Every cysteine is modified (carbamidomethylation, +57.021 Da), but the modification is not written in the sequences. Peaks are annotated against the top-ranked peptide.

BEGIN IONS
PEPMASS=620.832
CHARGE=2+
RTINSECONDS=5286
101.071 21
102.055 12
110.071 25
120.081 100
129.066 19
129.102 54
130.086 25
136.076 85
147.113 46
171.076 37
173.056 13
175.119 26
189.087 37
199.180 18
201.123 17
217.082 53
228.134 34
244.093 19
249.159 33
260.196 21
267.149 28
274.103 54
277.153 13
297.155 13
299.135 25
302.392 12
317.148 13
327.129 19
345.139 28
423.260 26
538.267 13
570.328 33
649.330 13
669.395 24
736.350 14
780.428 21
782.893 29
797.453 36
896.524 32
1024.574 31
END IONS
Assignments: {"147.11": "y1+ +K", "260.20": "y2+ +I", "423.26": "y3+ +Y", "570.33": "y4+ +F", "669.40": "y5+ +V", "797.45": "y6+ +Q", "896.52": "y7+ +V", "1024.57": "y9+ +GA", "217.08": "b2+ +TD", "274.10": "b3+ +G", "345.14": "b4+ +A", "129.10": "y1-H2O+", "130.09": "y1-NH3+", "780.43": "y6-NH3+", "327.13": "b4-H2O+", "189.09": "a2+", "317.15": "a4+", "129.07": "int GA", "173.06": "int DG", "228.13": "int VQ", "244.09": "int DGA", "249.16": "int YI-CO", "277.15": "int YI", "538.27": "int QVFY", "101.07": "imm(Q)", "120.08": "imm(F)", "136.08": "imm(Y)"}
Call: TDGAVQVFYIK
Posterior probability: 99%
Other possibilities: none
Mods: none | Formula: C58H89N13O17 | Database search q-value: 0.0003 | Species: Mus musculus | Precursor neutral mass: 1239.649 Da | Order not shown by the fragments: T1-D2

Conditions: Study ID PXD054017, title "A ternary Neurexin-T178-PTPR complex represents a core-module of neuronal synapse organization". The study's record names Mus musculus and Rattus norvegicus. Recorded for this sample: material: brain membrane fraction; treatment: none (input membranes); method: Q Exactive HF-X, HCD top25. Enzyme used for proteolysis: trypsin. For these spectra the fragmentation method was HCD.